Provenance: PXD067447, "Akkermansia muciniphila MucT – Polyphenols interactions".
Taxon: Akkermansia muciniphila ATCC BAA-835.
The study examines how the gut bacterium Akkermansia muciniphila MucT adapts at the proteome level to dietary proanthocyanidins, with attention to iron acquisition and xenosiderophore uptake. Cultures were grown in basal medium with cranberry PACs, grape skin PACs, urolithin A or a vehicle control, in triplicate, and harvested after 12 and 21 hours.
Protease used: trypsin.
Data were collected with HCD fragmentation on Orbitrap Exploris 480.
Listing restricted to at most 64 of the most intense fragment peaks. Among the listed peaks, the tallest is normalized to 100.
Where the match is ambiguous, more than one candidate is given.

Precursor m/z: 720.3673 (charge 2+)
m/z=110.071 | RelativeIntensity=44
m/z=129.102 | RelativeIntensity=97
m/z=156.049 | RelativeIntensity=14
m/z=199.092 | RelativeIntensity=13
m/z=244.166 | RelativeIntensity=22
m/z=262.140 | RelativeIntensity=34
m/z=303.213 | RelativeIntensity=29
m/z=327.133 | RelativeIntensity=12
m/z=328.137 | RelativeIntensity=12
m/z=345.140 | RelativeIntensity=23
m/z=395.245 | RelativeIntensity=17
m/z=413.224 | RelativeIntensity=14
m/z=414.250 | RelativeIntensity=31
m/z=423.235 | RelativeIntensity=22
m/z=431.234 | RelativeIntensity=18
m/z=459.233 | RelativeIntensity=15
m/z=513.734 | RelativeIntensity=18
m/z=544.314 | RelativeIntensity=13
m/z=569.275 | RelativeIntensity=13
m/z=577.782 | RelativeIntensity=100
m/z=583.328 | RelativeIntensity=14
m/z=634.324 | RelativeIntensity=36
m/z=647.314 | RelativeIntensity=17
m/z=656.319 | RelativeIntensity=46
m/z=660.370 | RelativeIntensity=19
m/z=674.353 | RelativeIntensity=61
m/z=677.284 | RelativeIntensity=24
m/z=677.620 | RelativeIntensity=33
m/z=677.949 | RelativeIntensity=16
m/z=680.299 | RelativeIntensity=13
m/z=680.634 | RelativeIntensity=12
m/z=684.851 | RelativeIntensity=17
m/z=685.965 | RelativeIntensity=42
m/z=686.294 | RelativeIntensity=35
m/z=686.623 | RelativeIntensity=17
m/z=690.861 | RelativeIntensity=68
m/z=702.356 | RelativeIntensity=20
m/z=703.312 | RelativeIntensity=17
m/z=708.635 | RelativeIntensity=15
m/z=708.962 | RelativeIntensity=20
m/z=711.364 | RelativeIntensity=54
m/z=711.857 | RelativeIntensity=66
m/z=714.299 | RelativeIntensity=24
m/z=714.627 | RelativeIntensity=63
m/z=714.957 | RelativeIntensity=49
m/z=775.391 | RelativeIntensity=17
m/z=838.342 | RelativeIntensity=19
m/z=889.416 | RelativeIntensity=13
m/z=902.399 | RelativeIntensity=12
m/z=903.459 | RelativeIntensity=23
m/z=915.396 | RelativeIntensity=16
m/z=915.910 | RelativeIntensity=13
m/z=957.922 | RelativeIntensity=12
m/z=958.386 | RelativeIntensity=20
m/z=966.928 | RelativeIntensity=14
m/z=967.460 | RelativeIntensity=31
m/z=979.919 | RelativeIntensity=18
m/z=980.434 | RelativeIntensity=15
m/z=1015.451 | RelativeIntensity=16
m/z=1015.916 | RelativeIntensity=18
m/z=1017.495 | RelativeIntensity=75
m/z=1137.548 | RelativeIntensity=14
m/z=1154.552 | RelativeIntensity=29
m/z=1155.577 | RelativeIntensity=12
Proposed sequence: ATLHNQDEIDRK
Reliability: confident
Precursor error: +2.5 ppm
Bonds covered: 9 of 11
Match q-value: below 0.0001
Protein: DNA ligase (ligA, B2UL69)
Position in protein: 401-412
Marked peaks:
110.071 → imm H
129.102 → y1-H2O
303.213 → y2
423.235 → b4
569.275 → y9-NH3++
577.782 → y9++
634.324 → y10++
647.314 → b11++
660.370 → y5
684.851 → y11++
711.364 → parent-H2O++
711.857 → parent-NH3++
775.391 → y6
903.459 → y7
1017.495 → y8
1137.548 → y9-NH3
1154.552 → y9